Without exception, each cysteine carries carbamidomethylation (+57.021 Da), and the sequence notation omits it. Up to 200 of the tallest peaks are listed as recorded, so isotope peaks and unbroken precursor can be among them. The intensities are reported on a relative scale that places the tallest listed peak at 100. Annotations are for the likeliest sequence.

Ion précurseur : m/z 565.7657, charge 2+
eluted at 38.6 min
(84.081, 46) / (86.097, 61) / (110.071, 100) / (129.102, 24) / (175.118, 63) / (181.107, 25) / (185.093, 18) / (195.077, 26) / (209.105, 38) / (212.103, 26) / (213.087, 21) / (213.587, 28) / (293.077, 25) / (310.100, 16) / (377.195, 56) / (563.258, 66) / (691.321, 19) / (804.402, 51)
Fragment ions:
ion	m/z
y1 +R	175.118
y3 +MA	377.195
y5 +AD	563.258
y6 +Q	691.321
y7 +L	804.402
b2 +NP	212.103
b2-NH3	195.077
b3-NH3	310.100
PD-CO internal	185.093
PD internal	213.087
Imm-L/I	86.097
Proposed peptides:
1) NPDLQADMAR: secure, 99%
PTMs: none; Chemical formula: C45H75N15O17S; Explained intensity: 60%; Stretches of unproven order: N1-P2, A6-D7, M8-A9

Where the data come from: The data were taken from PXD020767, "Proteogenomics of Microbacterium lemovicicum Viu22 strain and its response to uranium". The sample is from Microbacterium sp. LEw-1055. The sample: strain: Viu22. Protease used: trypsin. Spectra were acquired on Q Exactive HF.